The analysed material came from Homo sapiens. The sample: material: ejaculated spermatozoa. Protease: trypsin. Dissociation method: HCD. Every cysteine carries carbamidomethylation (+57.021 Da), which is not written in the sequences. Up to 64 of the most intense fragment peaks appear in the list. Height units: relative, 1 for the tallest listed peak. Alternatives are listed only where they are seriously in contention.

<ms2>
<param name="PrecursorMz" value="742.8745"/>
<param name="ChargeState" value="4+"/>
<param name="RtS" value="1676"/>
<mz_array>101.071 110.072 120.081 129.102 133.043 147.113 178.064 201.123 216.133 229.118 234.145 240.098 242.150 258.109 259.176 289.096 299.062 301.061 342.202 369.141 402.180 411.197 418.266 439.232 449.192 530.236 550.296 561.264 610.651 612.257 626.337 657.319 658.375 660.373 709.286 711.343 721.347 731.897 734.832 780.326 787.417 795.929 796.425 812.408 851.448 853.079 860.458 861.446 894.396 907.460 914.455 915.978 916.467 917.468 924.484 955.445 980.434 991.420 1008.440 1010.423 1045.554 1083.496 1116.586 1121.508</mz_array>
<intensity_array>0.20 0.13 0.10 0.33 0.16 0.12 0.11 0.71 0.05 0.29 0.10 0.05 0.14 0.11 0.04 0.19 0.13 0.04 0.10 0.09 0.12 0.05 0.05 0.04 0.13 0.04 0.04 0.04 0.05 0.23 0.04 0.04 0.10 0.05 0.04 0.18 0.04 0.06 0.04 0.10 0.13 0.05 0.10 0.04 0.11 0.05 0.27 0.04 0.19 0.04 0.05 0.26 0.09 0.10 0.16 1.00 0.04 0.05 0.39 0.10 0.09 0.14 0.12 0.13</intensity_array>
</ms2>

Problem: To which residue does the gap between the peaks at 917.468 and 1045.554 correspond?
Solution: They sit 128.086 apart, and that matches lysine (K) (residue mass 128.095).

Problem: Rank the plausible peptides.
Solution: DILAHDNDNLQEQFAKAKQENQALSK
Match confidence: 0.99

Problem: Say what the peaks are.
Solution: 101.07 -> immonium Q; 110.07 -> immonium H; 120.08 -> immonium F; 129.10 -> y1-H2O; 147.11 -> y1; 201.12 -> a2; 216.13 -> y2-H2O; 229.12 -> b2; 234.15 -> y2; 240.10 -> int(QE-H2O); 242.15 -> int(LQ); 258.11 -> int(QE); 342.20 -> b3; 418.27 -> y4; 550.30 -> b5; 561.26 -> b10^2; 658.38 -> y12^2; 660.37 -> y6; 731.90 -> y13^2; 787.42 -> y14-NH3^2; 795.93 -> y14^2; 796.43 -> y14^2 M+1; 851.45 -> y15-H2O^2; 860.46 -> y15^2; 894.40 -> b8; 915.98 -> y16-NH3^2; 917.47 -> y8; 924.48 -> y16^2; 991.42 -> b9-NH3; 1008.44 -> b9; 1045.55 -> y9; 1116.59 -> y10; 1121.51 -> b10

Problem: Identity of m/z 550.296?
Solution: The peak at m/z 550.296 comes from b5, that is, the first 5 residues (DILAH), charge 1+.